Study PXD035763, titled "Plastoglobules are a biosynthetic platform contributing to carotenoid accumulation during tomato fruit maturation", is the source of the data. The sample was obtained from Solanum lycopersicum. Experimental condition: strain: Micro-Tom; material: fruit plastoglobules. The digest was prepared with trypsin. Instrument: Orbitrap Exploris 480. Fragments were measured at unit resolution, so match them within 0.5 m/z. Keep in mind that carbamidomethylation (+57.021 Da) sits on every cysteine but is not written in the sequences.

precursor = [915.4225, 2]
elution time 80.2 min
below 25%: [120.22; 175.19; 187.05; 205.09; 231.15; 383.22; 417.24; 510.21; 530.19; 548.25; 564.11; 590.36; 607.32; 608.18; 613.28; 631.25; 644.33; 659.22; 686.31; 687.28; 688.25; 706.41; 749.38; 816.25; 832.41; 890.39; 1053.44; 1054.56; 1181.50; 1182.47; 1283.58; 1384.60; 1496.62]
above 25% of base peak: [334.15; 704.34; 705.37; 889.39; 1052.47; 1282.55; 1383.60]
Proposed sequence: FGELTTEYGQPPGYDR 99%
Molecular formula: C82H116N20O28; Theoretical neutral mass: 1828.8268 Da; Error: +2.0 ppm; Cleavages seen: 12 of 15; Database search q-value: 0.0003; Source protein: dolichyl-diphosphooligosaccharide--protein glycotransferase (LOC101259924, A0A3Q7FQI8); Protein positions: 671-686; Protein's organism: Solanum lycopersicum; Neutral mass: 1828.830 Da
Fragment assignments: 704.34 -> y6, 1052.47 -> y9, 889.39 -> y8, 705.37 -> y6 isotope, 1282.55 -> y11, 334.15 -> b3, 1383.60 -> y12, 1283.58 -> y11 isotope, 1181.50 -> y10, 1053.44 -> y9 isotope, 687.28 -> y6-NH3, 1384.60 -> y12 isotope, 205.09 -> b2, 890.39 -> y8 isotope, 1182.47 -> y10 isotope, 607.32 -> y5, 175.19 -> y1, 686.31 -> y6-H2O, 530.19 -> b5-H2O, 688.25 -> y6-NH3 isotope, 548.25 -> b5, 187.05 -> b2-H2O, 631.25 -> b6-H2O, 1496.62 -> y13, 510.21 -> y4, 590.36 -> y5-NH3, 832.41 -> y7